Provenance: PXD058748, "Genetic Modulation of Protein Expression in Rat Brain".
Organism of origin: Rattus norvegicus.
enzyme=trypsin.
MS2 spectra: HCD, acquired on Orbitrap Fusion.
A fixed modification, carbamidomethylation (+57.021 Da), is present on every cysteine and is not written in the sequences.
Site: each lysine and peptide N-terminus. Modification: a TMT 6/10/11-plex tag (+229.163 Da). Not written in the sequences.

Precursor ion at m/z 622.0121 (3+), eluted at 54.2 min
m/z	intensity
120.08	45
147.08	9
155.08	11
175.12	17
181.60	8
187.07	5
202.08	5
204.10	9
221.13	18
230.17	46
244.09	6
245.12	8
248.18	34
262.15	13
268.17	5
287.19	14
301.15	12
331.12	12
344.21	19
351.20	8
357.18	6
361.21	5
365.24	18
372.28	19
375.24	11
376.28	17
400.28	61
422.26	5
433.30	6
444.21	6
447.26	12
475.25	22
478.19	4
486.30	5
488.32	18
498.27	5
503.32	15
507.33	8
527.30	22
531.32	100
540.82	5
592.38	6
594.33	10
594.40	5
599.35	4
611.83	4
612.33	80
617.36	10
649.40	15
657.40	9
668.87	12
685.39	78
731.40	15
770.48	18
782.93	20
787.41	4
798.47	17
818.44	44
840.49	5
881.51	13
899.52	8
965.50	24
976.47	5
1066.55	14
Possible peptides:
1. GLMPGLTFSNELISR	confident
Formula: C80[13C]4H139N20[15N]O24S
Bond coverage: 13 of 14
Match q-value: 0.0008
Annotated peaks:
120.08 → imm(F)
155.08 → int(PG)
175.12 → y1
202.08 → int(SN)
230.17 → whole tag
244.09 → int(NE)
245.12 → y2-NH3
262.15 → y2
268.17 → int(PGL)
287.19 → b1
331.12 → int(SNE)
357.18 → int(NEL)
372.28 → a2
375.24 → y3
400.28 → b2
444.21 → int(SNEL)
478.19 → int(FSNE)
488.32 → y4
503.32 → a3
531.32 → b3
599.35 → y5-H2O
617.36 → y5
657.40 → a5
685.39 → b5
731.40 → y6
770.48 → a6
798.47 → b6
818.44 → y7
881.51 → b7-H2O
899.52 → b7
965.50 → y8
1066.55 → y9